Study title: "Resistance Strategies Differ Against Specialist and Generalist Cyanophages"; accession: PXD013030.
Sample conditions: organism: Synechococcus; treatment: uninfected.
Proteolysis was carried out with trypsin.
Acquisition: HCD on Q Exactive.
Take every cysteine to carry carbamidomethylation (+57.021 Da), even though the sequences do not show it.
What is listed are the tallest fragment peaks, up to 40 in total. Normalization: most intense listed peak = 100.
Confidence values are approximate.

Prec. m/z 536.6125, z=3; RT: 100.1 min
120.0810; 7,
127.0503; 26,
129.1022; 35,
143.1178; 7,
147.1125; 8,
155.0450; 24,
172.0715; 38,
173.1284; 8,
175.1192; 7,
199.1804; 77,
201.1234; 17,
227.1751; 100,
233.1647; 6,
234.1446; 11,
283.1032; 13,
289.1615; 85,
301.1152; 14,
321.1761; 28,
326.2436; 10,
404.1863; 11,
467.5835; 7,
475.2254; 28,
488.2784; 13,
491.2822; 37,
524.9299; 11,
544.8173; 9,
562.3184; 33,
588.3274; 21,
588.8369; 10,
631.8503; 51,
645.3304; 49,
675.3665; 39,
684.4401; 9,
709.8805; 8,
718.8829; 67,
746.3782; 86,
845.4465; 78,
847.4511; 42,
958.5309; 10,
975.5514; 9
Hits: {"GNSSSSLKGDLAGISSK": 0.99}
Molecular formula: C65H114N20O27
Calculated monoisotopic mass: 1606.8162 Da
Bonds covered: 11 of 16
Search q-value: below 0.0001
Measured neutral mass: 1606.816 Da
Assignments:
129.1022,y1-H2O
147.1125,y1
155.0450,b2-NH3
172.0715,b2
234.1446,y2
321.1761,y3
488.2784,y10++
491.2822,y5
544.8173,y11++
562.3184,y6
631.8503,y13++
675.3665,y14++
709.8805,y15-H2O++
718.8829,y15++
847.4511,y9
975.5514,y10